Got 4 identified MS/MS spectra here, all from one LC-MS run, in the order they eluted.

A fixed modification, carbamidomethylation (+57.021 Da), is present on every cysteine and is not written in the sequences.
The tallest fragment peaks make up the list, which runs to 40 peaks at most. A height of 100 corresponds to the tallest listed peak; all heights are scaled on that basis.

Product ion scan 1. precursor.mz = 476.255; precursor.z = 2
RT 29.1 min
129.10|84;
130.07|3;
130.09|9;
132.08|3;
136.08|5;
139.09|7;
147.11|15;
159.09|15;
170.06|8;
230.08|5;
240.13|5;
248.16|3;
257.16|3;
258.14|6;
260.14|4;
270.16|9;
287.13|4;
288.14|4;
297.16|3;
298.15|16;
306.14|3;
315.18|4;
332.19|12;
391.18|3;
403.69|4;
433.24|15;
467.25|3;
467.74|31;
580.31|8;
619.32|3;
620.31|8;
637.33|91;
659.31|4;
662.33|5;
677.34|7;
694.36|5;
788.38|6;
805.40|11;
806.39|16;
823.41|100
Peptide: KWGFTGQK
Conf.: 0.99
Next best: none close
Modified residues: none | Residues the ladder does not order: none
Peak assignments:
823.41,y7
637.33,y6
129.10,y1-H2O
467.74,precursor-NH3++
298.15,b2-NH3
806.39,y7-NH3
147.11,y1
433.24,y4
159.09,imm(W)
332.19,y3
805.40,b7
130.09,y1-NH3
580.31,y5
620.31,y6-NH3
677.34,b6
788.38,b7-NH3
258.14,y2-NH3
315.18,b2
260.14,b4++
403.69,y7-NH3++
288.14,internal GFT-H2O
287.13,internal TGQ
619.32,y6-H2O
257.16,y2-H2O
467.25,precursor-H2O++
391.18,internal WGF
306.14,internal GFT

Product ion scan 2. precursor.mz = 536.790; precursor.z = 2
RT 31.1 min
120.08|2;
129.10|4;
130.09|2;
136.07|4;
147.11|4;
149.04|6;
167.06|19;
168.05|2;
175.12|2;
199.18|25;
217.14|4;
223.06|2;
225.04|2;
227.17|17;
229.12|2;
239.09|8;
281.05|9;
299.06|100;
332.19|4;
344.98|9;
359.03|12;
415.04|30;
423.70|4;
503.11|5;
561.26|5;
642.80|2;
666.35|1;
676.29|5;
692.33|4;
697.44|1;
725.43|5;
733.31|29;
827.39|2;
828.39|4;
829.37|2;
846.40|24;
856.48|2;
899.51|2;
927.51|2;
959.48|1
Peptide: LLIGDNDNAK
Conf.: 0.90
Next best: none close
Modified residues: none | Residues the ladder does not order: N6-D7, N8-A9
Peak assignments:
733.31,y7
199.18,a2
846.40,y8
227.17,b2
676.29,y6
561.26,y5
129.10,y1-H2O
147.11,y1
332.19,y3
423.70,y8++
130.09,y1-NH3
829.37,y8-NH3
959.48,y9

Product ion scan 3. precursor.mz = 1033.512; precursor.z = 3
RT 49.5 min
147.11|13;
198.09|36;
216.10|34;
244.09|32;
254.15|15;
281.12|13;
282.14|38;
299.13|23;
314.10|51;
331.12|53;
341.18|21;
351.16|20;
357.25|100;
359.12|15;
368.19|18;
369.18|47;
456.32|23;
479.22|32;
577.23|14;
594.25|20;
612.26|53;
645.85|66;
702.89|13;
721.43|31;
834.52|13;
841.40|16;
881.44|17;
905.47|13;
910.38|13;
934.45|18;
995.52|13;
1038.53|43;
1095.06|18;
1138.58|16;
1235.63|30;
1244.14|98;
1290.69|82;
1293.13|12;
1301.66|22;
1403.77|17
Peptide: [Gln->pyro-Glu]-QGLSQDPNSLSNLDQDLPNNMIHQVPIK
Conf.: 0.99
Next best: none close
Modified residues: cyclisation to pyroglutamate on the N-terminus | Residues the ladder does not order: Q1-L3, P7-N8, S11-L13, D14-D16, P18-M21, H23-Q24, P26-I27
Peak assignments:
357.25,y3
1244.14,y22++
1290.69,y11
645.85,y11++
612.26,b6
331.12,internal SQD
369.18,b4
1038.53,y18++
282.14,b3
198.09,internal SQ-H2O
216.10,internal SQ
479.22,b5-H2O
244.09,internal QD
721.43,y6
1235.63,y22-NH3++
299.13,internal PNS
456.32,y4
1301.66,y23++
341.18,a4
351.16,b4-H2O
594.25,b6-H2O
1095.06,y19++
881.44,y15++
1403.77,y12
1138.58,y20++
359.12,internal DQD
254.15,a3
910.38,b9
834.52,y7
147.11,y1
281.12,internal PNS-H2O
1293.13,y23-NH3++

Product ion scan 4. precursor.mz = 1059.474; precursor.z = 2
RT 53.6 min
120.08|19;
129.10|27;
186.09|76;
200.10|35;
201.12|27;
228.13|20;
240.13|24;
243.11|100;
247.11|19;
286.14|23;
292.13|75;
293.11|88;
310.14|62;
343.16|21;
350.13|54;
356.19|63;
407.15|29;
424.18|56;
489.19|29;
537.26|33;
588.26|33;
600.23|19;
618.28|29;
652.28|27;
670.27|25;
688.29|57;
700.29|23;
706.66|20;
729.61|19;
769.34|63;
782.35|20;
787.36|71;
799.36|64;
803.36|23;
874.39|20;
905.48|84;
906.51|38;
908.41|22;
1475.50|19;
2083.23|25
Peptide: AQSSQDAVSSMNLFDLGGQY
Conf.: 0.90
Next best: none close
Modified residues: none | Residues the ladder does not order: A1-Q2, S3-A7, S10-L13, Q19-Y20
Peak assignments:
243.11,internal GGQ
293.11,y2-NH3
186.09,internal GQ
292.13,y2-H2O
787.36,b8
799.36,y7
356.19,internal LGGQ
769.34,b8-H2O
310.14,y2
688.29,b7
424.18,y4
350.13,y3-NH3
200.10,b2
537.26,y5
407.15,y4-NH3
652.28,y6
670.27,b7-H2O
286.14,internal DAV
343.16,internal DLGG
228.13,internal NL
874.39,b9
120.08,imm(F)
600.23,b6-NH3

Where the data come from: The sample was prepared from Homo sapiens. Fragmentation was carried out by HCD.